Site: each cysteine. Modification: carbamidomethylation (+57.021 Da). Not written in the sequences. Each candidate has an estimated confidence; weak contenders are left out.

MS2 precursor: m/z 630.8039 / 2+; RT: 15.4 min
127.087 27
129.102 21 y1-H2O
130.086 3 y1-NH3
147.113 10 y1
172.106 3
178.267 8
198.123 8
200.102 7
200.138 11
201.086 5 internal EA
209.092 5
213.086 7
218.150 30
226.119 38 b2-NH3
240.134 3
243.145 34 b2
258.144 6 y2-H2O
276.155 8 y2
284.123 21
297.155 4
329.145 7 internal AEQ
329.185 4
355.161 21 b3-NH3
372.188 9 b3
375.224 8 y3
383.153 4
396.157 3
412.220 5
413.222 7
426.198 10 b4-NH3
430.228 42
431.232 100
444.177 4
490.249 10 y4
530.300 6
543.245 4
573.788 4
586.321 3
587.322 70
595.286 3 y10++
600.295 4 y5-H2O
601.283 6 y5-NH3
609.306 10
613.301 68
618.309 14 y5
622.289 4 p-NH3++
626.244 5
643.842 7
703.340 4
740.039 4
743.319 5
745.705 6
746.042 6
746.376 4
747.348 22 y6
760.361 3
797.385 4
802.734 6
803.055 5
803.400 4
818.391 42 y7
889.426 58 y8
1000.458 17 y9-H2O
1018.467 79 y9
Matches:
* AK[+43.0058]EAAEQDVEK, high
Elemental formula: C51H85N15O22 | Precursor error: -4.8 ppm | Matched intensity: 45% | Bonds covered: 10 of 10 | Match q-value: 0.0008 | Protein's organism: Mus musculus | Observed mass: 1259.593 Da | Order taken from the database: none

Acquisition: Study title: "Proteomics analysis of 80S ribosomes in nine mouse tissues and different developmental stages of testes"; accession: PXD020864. The sample was prepared from Mus musculus. Sample conditions: material: liver; time: adult; extract: 80S ribosome (monosome) proteins. Proteolysis was carried out with trypsin. Instrument and fragmentation method: Orbitrap Fusion Lumos, HCD.